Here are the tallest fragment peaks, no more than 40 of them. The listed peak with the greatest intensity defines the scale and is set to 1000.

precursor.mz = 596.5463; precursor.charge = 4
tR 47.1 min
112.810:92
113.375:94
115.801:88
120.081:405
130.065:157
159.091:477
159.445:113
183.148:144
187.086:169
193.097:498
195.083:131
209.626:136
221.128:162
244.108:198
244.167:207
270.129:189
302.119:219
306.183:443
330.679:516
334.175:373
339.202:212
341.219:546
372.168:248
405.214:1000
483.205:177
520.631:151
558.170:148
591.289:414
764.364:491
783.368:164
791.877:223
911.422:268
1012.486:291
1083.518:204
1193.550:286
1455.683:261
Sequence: [Carbamidomethyl]-YIAWPLQGWQATFGGGDHPPK
Est. probability: 75%
Runners-up: none
Measured neutral mass: 2382.156 Da
Assignments: 405.214 is b3; 341.219 is y3; 193.097 is a1; 764.364 is y8; 159.091 is immonium W; 306.183 is a2; 591.289 is b4; 120.081 is immonium F; 334.175 is b2; 1012.486 is y10; 1193.550 is y12-H2O; 911.422 is y9; 1455.683 is b12-NH3; 372.168 is int QGW; 791.877 is y15++; 339.202 is int PLQ; 244.167 is y2; 1083.518 is y11; 244.108 is int GW; 783.368 is y15-NH3++

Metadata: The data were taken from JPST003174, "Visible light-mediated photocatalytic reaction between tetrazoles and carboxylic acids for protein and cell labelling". Sample details: material: glutathione S-transferase protein. The protease used was trypsin. The experiment used HCD for fragmentation.